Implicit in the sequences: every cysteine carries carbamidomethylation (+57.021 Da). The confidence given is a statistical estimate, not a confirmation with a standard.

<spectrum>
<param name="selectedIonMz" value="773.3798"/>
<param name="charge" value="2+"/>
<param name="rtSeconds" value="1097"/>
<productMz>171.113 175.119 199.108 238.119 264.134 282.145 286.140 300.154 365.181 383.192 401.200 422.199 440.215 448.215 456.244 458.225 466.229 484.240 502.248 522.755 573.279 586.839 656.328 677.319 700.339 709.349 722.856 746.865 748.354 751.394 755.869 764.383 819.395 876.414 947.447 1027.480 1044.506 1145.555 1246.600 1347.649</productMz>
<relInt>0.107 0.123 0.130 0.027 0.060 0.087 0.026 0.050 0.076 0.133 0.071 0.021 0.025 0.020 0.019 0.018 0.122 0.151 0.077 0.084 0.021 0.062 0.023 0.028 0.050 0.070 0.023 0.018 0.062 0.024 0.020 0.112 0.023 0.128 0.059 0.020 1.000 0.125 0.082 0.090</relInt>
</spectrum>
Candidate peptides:
  TPTTTPAGAAGTTGADR (firm, 99%)
PTMs: none; Elemental formula: C62H104N20O26; Calculated monoisotopic mass: 1544.7431 Da; Precursor error: +1.3 ppm; Share of listed intensity explained: 82%; Cleavages seen: 11 of 16; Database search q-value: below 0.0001; Observed mass: 1544.745 Da
Peak identities: y12 (1044.506), b5-H2O (484.240), b4-H2O (383.192), b2 (199.108), y10 (876.414), y13 (1145.555), y1 (175.119), parent-H2O 2+ (764.383), a2 (171.113), y15 (1347.649), b3-H2O (282.145), y12 2+ (522.755), y14 (1246.600), b5 (502.248), b4 (401.200), b8-H2O (709.349), y8 (748.354), y11 (947.447), b3 (300.154), y7 (677.319), y16 2+ (722.856), y9 (819.395), y13 2+ (573.279), y12-NH3 (1027.480)

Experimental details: Organism: Frankia alni ACN14a. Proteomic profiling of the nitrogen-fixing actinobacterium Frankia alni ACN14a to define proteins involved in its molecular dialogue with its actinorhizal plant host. Recorded for this sample: strain: ACN14a. The digesting enzyme was trypsin. Mass spectrometer: Q Exactive.